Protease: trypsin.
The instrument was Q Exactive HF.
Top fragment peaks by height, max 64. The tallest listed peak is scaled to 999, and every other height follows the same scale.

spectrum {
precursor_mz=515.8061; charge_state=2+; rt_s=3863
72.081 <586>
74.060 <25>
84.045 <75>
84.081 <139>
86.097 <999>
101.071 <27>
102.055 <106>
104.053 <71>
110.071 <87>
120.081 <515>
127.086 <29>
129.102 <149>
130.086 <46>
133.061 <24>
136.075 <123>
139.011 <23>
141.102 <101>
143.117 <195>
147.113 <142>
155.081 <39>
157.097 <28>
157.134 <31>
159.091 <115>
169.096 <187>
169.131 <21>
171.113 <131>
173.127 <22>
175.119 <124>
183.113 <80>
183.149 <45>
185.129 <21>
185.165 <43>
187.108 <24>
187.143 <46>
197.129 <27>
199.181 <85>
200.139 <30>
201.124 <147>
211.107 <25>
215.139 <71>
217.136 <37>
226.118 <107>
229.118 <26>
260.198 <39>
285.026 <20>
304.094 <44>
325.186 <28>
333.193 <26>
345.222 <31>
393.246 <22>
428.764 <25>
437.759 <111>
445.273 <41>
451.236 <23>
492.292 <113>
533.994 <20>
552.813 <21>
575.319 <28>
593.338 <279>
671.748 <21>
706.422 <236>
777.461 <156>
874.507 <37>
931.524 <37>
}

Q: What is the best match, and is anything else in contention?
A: VGPALTFGLR
Posterior probability: 0.99

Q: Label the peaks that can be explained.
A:
175.119  y1
345.222  y3
492.292  y4
593.338  y5
706.422  y6
777.461  y7
874.507  y8
437.759  y8 2+
931.524  y9
157.097  b2
325.186  b4
575.319  y5-H2O
129.102  a2
127.086  int. GP-CO
141.102  int. PA-CO
143.117  int. GL-CO
155.081  int. GP
157.134  int. AL-CO
169.096  int. PA
171.113  int. GL
185.129  int. AL
187.143  int. LT-CO
197.129  int. LT-H2O
215.139  int. LT
226.118  int. GPA
72.081  imm V
74.060  imm T
86.097  imm L/I
120.081  imm F

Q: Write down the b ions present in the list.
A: b2 and b4.